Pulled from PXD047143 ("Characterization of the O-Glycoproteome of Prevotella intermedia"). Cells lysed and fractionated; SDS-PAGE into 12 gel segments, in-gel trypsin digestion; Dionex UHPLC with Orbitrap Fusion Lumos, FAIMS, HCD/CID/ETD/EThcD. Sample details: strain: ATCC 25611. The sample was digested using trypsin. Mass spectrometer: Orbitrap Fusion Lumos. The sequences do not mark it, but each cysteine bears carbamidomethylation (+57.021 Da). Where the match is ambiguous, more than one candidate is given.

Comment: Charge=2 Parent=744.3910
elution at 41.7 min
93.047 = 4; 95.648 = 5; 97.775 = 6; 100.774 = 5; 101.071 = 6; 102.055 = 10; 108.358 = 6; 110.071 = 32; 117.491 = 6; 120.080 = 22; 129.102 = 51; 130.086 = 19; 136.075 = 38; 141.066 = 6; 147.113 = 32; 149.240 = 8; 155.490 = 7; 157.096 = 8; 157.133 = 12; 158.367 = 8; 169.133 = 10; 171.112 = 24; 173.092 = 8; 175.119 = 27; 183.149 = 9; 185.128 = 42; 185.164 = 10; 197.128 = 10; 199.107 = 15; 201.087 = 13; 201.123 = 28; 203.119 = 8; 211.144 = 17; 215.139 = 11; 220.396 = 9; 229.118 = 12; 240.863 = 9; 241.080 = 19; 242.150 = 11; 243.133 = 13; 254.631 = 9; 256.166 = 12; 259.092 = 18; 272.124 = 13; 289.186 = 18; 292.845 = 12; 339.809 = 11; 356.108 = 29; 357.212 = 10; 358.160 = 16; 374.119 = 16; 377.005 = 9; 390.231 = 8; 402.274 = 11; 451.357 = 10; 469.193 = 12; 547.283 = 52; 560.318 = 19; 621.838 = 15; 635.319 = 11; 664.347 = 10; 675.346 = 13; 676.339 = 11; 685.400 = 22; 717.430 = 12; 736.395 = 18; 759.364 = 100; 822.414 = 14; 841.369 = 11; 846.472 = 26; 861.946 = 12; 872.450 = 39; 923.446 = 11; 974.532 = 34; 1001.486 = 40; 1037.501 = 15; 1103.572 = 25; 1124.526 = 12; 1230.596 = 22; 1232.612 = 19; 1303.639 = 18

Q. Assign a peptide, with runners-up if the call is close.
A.
* IAAEEGAEAMIIAAK (99%)

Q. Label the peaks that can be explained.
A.
102.06: Imm-E
129.10: y1-H2O
130.09: y1-NH3
147.11: y1
157.13: a2
185.13: b2
201.12: y2-NH3
256.17: b3
272.12: int(AAE)
289.19: y3
402.27: y4
717.43: y7
846.47: y8
974.53: y10
1103.57: y11
1232.61: y12

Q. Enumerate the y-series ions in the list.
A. y1, y3, y4, y7, y8, y10, y11 and y12.

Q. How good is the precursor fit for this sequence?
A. Theory gives m/z 744.3923; the error is then -1.8 ppm.